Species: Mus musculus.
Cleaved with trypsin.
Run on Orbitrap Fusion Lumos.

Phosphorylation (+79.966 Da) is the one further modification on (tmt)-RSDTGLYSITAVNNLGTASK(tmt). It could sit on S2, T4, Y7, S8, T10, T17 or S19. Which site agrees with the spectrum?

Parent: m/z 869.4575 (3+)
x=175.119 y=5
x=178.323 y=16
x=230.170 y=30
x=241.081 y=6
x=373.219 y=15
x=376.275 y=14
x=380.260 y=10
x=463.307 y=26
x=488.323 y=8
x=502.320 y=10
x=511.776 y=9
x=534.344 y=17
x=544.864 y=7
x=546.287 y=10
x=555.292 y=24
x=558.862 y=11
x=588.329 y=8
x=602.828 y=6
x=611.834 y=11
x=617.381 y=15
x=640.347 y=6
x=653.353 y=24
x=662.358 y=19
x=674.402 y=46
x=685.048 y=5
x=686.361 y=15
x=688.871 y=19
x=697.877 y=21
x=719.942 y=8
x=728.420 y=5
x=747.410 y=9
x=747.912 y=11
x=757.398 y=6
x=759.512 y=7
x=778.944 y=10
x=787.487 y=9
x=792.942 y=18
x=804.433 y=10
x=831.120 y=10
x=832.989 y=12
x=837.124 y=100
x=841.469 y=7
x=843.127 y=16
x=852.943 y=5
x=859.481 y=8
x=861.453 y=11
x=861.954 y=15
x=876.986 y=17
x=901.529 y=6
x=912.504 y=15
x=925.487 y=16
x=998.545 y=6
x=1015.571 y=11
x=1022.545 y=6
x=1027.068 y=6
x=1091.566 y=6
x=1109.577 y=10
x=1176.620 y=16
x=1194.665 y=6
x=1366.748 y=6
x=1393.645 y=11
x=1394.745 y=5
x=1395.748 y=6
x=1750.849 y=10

The ions y2 at 463.307 and y3 at 534.344 fit T17 and not S19. Take b10 2+ at 662.358, b11 2+ at 697.877 and b14 2+ at 861.453: this evidence fits T17 and not T10. The ion evidence from b8 2+ at 555.292, b10 2+ at 662.358 and b11 2+ at 697.877 matches a modified T17 and not a modification on S8. The peptide is (tmt)-RSDTGLYSITAVNNLGT(ph)ASK(tmt); the site is T17.

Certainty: almost certain
Interpreted peaks:
whole tag 230.17
y1 376.28
y2 463.31
b7 2+ 511.78
y3 534.34
b8-H2O 2+ 546.29
b8 2+ 555.29
b3 588.33
b9-H2O 2+ 602.83
b9 2+ 611.83
y4-H3PO4 617.38
b10-H2O 2+ 653.35
b10 2+ 662.36
y5-H3PO4 674.40
b11-H2O 2+ 688.87
b11 2+ 697.88
b12 2+ 747.41
b12 2+ 13C 747.91
y6-H3PO4 787.49
b13 2+ 804.43
b6-H2O 841.47
b14-NH3 2+ 852.94
b6 859.48
b14 2+ 861.45
b14 2+ 13C 861.95
y7-H3PO4 901.53
y8-H3PO4 1015.57
b7 1022.55
b8-H2O 1091.57
b8 1109.58
a11 1366.75
b11 1394.75
b11 13C 1395.75